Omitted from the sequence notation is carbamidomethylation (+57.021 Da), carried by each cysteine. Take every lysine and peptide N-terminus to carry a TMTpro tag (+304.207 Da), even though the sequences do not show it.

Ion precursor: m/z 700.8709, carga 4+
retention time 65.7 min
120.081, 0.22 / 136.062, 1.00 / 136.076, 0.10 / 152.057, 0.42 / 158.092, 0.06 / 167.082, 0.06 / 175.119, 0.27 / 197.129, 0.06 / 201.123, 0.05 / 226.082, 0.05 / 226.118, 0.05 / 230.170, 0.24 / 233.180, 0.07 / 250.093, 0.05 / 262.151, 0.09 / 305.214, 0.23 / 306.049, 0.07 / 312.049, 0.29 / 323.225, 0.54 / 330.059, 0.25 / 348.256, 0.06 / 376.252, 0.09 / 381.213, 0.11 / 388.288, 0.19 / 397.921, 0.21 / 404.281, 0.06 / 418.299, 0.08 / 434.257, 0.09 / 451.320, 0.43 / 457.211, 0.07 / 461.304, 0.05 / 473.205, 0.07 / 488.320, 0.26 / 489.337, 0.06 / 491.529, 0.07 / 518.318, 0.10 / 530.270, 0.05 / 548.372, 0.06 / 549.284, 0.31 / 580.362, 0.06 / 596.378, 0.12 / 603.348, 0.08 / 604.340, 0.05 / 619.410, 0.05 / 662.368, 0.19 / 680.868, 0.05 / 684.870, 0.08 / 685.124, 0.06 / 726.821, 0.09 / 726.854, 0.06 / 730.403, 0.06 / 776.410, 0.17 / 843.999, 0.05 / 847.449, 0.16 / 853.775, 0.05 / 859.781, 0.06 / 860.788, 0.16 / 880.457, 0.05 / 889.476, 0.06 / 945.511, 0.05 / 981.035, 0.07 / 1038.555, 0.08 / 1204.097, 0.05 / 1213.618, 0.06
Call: EDINAIEM[Oxidation]EEDKRDLISR, probability 99%
Mods: oxidation on M8
Monoisotopic mass: 2799.4570 Da
Intensity explained: 28%
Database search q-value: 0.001
From protein: RNA-binding protein 25 (Rbm25, B2RY56)
Protein positions: 261-278
Organism: Mus musculus
Measured neutral mass: 2799.454 Da
Explained peaks: 158.092 y(1)-NH3 | 175.119 y(1) | 262.151 y(2) | 305.214 cleaved tag | 397.921 y(7)+++ | 434.257 b(1) | 488.320 y(4) | 549.284 b(2) | 596.378 y(7)++ | 603.348 y(5) | 662.368 b(3) | 684.870 parent-CH4SO++++ | 685.124 parent-CH4SO++++ 13C | 776.410 b(4) | 847.449 b(5) | 1213.618 b(15)++

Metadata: The biological source of the sample is Mus musculus. Experimental condition: run type: fraction series; material: leukemia cells from xenograft; health: CRLF2-rearranged Ph-like B-cell acute lymphoblastic leukemia; treatment: ruxolitinib in vivo; extract: TiO2 phosphopeptide enrichment; mixed channels: ruxolitinib 0, 3, 7, 28, 56 days in two xenograft models; fraction: 2. Protease used: trypsin. Run on Q Exactive HF, fragmented with HCD.